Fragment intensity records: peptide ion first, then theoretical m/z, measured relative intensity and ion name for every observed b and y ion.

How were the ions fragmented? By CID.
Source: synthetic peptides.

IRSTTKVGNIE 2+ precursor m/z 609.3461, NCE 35
261.145   14.1 y2
270.192   9.9 b2
357.224   5.6 b3
375.187   2.8 y3
380.714   2.8 y7++
393.745   5.6 b7++
422.256   14.1 b8++
432.209   9.9 y4
458.272   11.3 b4
479.277   21.1 b9++
531.277   18.3 y5
535.819   100.0 b10++
552.804   12.7 y10++
559.320   36.6 b5
659.372   7.0 y6
687.415   59.1 b6
760.420   4.2 y7
786.483   66.2 b7
843.505   21.1 b8
861.468   4.2 y8
948.500   21.1 y9
957.548   16.9 b9
1070.632   2.8 b10

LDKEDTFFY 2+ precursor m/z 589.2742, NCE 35
182.081   26.0 y1
229.118   6.0 b2
329.150   54.0 y2
357.213   4.0 b3
425.203   2.0 b7++
475.219   4.0 y7++
476.218   20.0 y3
486.256   7.0 b4
498.737   28.0 b8++
577.266   6.0 y4
601.283   12.0 b5
692.293   2.0 y5
702.330   17.0 b6
821.335   4.0 y6
849.399   71.0 b7
949.430   20.0 y7
996.467   100.0 b8
1064.457   5.0 y8

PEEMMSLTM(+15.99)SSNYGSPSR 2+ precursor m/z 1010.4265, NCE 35
356.145   20.0 b3
359.204   28.0 y3
446.236   19.0 y4
487.186   22.0 b4
503.257   45.0 y5
551.235   2.0 y10++
601.759   2.0 y11++
618.226   19.0 b5
658.301   2.0 y12++
666.321   33.0 y6
701.817   1.0 y13++
705.258   7.0 b6
767.337   2.0 y14++
780.363   25.0 y7
818.342   14.0 b7
832.857   4.0 y15++
867.396   36.0 y8
897.379   6.0 y16++
919.390   13.0 b8
954.428   81.0 y9
961.900   32.0 y17++
1066.425   16.0 b9
1101.463   44.0 y10
1153.457   8.0 b10
1202.511   100.0 y11
1240.489   5.0 b11
1315.595   37.0 y12
1354.532   14.0 b12
1402.627   84.0 y13
1517.596   26.0 b13
1533.667   26.0 y14
1574.617   8.0 b14
1661.649   26.0 b15
1664.708   15.0 y15
1758.702   2.0 b16
1793.750   5.0 y16
1845.734   7.0 b17

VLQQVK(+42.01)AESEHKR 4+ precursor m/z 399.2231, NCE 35
175.119   1.0 y1
213.160   13.0 b2
220.640   3.0 y3++
262.468   12.0 y6+++
285.161   7.0 y4++
286.147   3.0 y7+++
328.677   5.0 y5++
341.218   7.0 b3
342.849   22.0 y8+++
369.729   30.0 b6++
375.872   28.0 y9+++
393.199   12.0 y6++
418.558   10.0 y10+++
428.717   100.0 y7++
440.273   1.0 y3
461.244   66.0 y11+++
469.277   28.0 b4
498.939   28.0 y12+++
513.285   80.0 b9++
563.304   8.0 y9++
568.345   18.0 b5
569.315   6.0 y4
627.333   4.0 y10++

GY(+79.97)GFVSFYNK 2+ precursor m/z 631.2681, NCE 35
261.156   5.0 y2
301.058   12.0 b2
358.080   10.0 b3
424.219   16.0 y3
505.148   20.0 b4
571.287   18.0 y4
602.757   2.0 y9++
604.217   54.0 b5
658.320   100.0 y5
691.249   4.0 b6
757.388   39.0 y6
838.317   6.0 b7
904.456   6.0 y7
961.478   21.0 y8
1001.380   4.0 b8
1115.423   4.0 b9

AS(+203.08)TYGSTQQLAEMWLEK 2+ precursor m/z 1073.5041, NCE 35
389.239   57.0 y3
463.203   3.0 b3
574.294   1.0 y9++
575.319   82.0 y4
638.324   1.0 y10++
706.359   68.0 y5
760.874   23.0 y13++
835.402   84.0 y6
842.406   57.0 y14++
871.368   6.0 b7
892.930   54.0 y15++
906.439   100.0 y7
999.427   1.0 b8
1019.523   69.0 y8
1037.985   28.0 y16++
1127.485   2.0 b9
1147.582   63.0 y9
1240.569   2.0 b10
1275.640   36.0 y10
1376.688   30.0 y11
1440.649   4.0 b12
1463.720   27.0 y12
1520.741   60.0 y13
1571.689   3.0 b13
1683.805   6.0 y14

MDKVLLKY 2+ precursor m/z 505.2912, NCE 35
182.081   25.0 y1
247.075   12.0 b2
310.176   36.0 y2
375.170   13.0 b3
382.257   54.0 y6++
414.754   32.0 b7++
423.260   48.0 y3
439.771   19.0 y7++
474.238   34.0 b4
536.344   35.0 y4
587.322   30.0 b5
635.413   37.0 y5
700.406   100.0 b6
763.508   26.0 y6
828.501   35.0 b7
878.535   21.0 y7

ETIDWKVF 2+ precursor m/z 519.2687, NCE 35
166.086   19.0 y1
231.098   3.0 b2
265.155   8.0 y2
344.182   2.0 b3
393.250   100.0 y3
404.224   9.0 y6++
436.729   4.0 b7++
454.747   2.0 y7++
459.209   3.0 b4
579.329   16.0 y4
645.288   4.0 b5
694.356   24.0 y5
773.383   3.0 b6
807.440   11.0 y6
872.451   11.0 b7

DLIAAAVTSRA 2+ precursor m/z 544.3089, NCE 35
229.118   3.5 b2
246.156   5.8 y2
333.188   11.6 y3
342.202   7.0 b3
373.711   1.2 y8++
413.239   14.0 b4
430.253   3.5 y9++
434.236   24.4 y4
484.277   11.6 b5
486.795   3.5 y10++
499.785   100.0 b10++
533.304   14.0 y5
555.314   8.1 b6
604.341   19.8 y6
654.382   16.3 b7
675.378   14.0 y7
746.416   10.5 y8
755.430   9.3 b8
842.462   4.7 b9
859.500   4.7 y9

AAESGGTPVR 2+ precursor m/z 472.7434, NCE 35
143.081   16.0 b2
175.119   7.0 y1
272.124   26.0 b3
274.187   2.0 y2
337.185   1.0 y7++
359.156   36.0 b4
371.240   78.0 y3
401.706   61.0 y8++
416.178   38.0 b5
437.225   12.0 y9++
529.309   78.0 y5
574.247   29.0 b7
586.331   87.0 y6
671.299   1.0 b8
673.363   100.0 y7
770.368   5.0 b9
802.405   20.0 y8

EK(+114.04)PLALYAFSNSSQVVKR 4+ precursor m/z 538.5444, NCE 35
175.119   1.0 y1
235.124   2.0 b3++
327.184   2.0 b5++
358.724   3.0 y6++
372.188   3.0 b2
383.727   11.0 b6++
384.544   9.0 y10+++
402.282   5.0 y3
408.223   10.0 y11+++
459.262   13.0 y8++
462.577   60.0 y12+++
465.258   35.0 b7++
469.241   3.0 b3
500.777   61.0 b8++
501.351   27.0 y4
502.778   44.0 y9++
523.951   8.0 y14+++
561.646   2.0 y15+++
574.311   11.0 b9++
576.312   79.0 y10++
582.325   2.0 b4
593.997   6.0 y16+++
611.831   100.0 y11++
617.827   7.0 b10++
629.409   5.0 y5
653.362   13.0 b5
659.686   2.0 b17+++
674.848   2.0 b11++
693.362   80.0 y12++
716.441   2.0 y6
718.364   1.0 b12++
749.904   11.0 y13++
761.880   1.0 b13++
766.446   17.0 b6
929.509   3.0 b7

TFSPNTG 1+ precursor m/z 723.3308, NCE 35
291.130   3.0 y3
388.183   100.0 y4
475.215   85.0 y5
547.251   9.0 b5
648.299   37.0 b6

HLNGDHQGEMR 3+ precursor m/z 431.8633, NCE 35
175.119   14.8 y1
251.150   33.3 b2
306.159   79.0 y2
310.645   11.1 y5++
337.654   40.7 b6++
365.193   2.5 b3
379.174   69.1 y6++
401.683   91.4 b7++
422.215   38.3 b4
465.198   8.6 y8++
492.223   86.4 y4
494.715   95.1 b9++
522.220   65.4 y9++
537.242   56.8 b5
560.235   13.6 b10++
578.762   100.0 y10++
620.282   43.2 y5
674.300   28.4 b6
757.341   2.5 y6